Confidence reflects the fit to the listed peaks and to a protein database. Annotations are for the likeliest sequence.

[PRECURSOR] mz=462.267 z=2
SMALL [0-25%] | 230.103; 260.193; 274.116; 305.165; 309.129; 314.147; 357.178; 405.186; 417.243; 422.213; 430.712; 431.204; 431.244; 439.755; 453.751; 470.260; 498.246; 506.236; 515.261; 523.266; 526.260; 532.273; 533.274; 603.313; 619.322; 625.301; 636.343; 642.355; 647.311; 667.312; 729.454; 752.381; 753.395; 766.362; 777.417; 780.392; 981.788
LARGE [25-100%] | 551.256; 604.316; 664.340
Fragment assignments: y2 at 260.193; y6 at 729.454; b2 at 309.129; b3 at 422.213; b4 at 551.256; b5 at 664.340; b6 at 777.417; b3-NH3 at 405.186; b5-NH3 at 647.311; a5 at 636.343; prec-NH3²⁺ at 453.751; int. NLE at 357.178; int. NLEI at 470.260
Likeliest peptide: (cam)-HNLEIIK
Estimated probability: 70%
Alternative assignments: H(cam)NLEIIK [20%]
Positional isomers that this scan does not fully resolve.
Source protein: DNA-dependent protein kinase catalytic subunit (PRKDC, P78527)
Precursor neutral mass: 922.519 Da

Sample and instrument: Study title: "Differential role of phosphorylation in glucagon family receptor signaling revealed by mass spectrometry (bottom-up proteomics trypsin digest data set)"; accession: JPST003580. In terms of species, the sample is from Homo sapiens. Proteins were digested with trypsin.